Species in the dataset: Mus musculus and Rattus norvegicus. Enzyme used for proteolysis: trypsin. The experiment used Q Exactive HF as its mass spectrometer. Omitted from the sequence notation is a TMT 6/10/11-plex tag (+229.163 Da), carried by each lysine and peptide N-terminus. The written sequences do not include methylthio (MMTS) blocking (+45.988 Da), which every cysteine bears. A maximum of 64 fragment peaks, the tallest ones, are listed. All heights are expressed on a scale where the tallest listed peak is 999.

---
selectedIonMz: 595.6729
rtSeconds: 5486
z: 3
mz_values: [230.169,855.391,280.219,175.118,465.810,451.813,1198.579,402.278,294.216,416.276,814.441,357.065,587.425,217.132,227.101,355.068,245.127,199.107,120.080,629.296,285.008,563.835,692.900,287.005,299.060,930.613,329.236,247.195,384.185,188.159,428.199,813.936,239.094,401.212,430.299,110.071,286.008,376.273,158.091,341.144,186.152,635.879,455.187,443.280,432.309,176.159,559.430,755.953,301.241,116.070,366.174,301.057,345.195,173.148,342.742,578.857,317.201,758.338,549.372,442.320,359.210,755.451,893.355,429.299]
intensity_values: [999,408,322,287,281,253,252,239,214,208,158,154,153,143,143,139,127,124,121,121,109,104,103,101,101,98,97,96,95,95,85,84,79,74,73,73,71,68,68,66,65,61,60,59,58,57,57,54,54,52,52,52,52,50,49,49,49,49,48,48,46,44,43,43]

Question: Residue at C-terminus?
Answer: R, that is, arginine.

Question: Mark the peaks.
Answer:
y1 +R 175.118
y3 +PE 401.212
y5 +NN 629.296
y6 +E 758.338
y7 +P 855.391
y7++ 428.199
y10 +PFV 1198.579
b1 +K 587.425
b1++ 294.216
b2++ +P 342.742
b3++ +F 416.276
b4 +V 930.613
b4++ 465.810
b6++ +PE 578.857
b7++ +N 635.879
b8++ +N 692.900
y1-NH3 158.091
y3-NH3 384.185
a1 559.430
int(PEN) 341.144
int(PENN) 455.187
imm. F 120.080
intact tag 230.169

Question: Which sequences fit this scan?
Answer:
1) KPFVPENNPER [0.99]

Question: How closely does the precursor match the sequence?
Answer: Calc. m/z 595.6735, error -1.0 ppm.

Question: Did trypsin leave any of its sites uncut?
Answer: None present.